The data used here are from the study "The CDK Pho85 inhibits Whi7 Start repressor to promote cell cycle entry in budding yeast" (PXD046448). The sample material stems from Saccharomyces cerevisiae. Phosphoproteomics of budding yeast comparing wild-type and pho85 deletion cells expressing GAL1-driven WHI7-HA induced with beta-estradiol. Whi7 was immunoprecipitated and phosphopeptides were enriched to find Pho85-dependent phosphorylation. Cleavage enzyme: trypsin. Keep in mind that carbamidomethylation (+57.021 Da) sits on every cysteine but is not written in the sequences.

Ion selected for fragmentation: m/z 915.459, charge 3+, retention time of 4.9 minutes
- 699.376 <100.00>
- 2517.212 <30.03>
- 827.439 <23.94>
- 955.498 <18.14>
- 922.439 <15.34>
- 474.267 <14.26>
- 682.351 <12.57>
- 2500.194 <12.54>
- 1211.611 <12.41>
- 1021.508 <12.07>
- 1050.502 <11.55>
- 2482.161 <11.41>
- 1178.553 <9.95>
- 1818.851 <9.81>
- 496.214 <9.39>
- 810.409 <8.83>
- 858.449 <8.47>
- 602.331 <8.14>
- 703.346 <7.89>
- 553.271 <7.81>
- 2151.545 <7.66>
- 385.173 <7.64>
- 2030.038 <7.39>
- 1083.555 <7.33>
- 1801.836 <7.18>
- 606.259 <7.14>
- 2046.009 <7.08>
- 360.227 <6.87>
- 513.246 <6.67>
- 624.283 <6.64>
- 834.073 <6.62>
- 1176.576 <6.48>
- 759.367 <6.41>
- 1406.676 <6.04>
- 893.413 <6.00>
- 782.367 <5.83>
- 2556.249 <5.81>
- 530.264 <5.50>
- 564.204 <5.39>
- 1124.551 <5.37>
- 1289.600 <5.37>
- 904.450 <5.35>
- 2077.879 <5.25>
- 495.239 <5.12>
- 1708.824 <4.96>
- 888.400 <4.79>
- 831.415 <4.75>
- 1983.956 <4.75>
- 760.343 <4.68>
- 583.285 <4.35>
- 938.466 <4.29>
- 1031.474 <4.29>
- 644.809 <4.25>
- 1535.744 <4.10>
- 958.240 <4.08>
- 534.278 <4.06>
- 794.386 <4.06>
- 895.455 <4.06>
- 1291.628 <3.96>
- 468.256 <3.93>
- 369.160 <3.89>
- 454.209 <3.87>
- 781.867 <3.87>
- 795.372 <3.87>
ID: NLPQKNYYQQQQQQQQPQNNVK (very strong)
PTMs: none
Chemical formula: C117H182N38O39
Calculated mass: 2743.3426 Da
Backbone bonds with an ion: 12 of 21
Source protein: Regulatory protein SWI4 (SWI4, P25302)
Residues: 708-729
Precursor neutral mass: 2743.355 Da
Annotation:
* 360.227 = y(3)
* 454.209 = int(PQNN)
* 468.256 = int(PQKN)
* 474.267 = y(4)
* 513.246 = int(QQQQ)
* 553.271 = int(PQNNV)
* 602.331 = y(5)
* 682.351 = y(6)-NH3
* 699.376 = y(6)
* 703.346 = b(11)²⁺
* 794.386 = int(PQKNYY)
* 810.409 = y(7)-NH3
* 827.439 = y(7)
* 831.415 = b(13)²⁺
* 858.449 = b(7)
* 938.466 = y(8)-NH3
* 955.498 = y(8)
* 1021.508 = b(8)
* 1083.555 = y(9)
* 1211.611 = y(10)
* 2046.009 = b(16)
* 2482.161 = b(20)-NH3
* 2500.194 = y(20)-NH3
* 2517.212 = y(20)